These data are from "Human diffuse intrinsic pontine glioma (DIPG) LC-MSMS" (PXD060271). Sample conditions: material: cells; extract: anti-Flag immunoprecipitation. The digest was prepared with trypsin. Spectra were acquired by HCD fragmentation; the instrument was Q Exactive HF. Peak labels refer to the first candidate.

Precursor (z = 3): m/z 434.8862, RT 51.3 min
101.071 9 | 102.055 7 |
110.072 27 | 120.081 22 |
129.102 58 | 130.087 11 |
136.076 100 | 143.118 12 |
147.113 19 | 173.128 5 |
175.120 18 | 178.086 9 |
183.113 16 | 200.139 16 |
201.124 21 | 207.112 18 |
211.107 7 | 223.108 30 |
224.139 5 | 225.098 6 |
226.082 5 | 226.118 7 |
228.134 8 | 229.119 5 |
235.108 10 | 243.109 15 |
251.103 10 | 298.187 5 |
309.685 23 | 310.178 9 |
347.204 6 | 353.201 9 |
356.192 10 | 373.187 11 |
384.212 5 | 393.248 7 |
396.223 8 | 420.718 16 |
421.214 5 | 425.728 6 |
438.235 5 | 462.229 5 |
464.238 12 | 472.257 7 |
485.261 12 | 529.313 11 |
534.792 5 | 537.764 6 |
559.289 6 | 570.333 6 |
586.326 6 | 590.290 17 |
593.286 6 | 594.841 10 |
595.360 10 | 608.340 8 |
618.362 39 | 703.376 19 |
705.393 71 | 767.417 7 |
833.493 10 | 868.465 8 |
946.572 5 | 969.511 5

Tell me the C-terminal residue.
Arginine [R].

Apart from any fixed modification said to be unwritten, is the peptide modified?
Nope.

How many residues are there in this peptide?
Peptide length = 11 residues.

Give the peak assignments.
101.071: immonium Q
102.055: immonium E
110.072: immonium H
120.081: immonium F
175.120: y1
201.124: a2
211.107: b2-H2O
223.108: y4-NH3^2
229.119: b2
347.204: y3
420.718: y7^2
421.214: b7^2
462.229: y4
464.238: y8^2
537.764: y9^2
590.290: y5
593.286: y10-H2O^2
703.376: y6

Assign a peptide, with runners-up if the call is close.
VEFSHLQDATR, near certain

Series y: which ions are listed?
y1, y3, y4, y5, y6, y7, y8 and y9.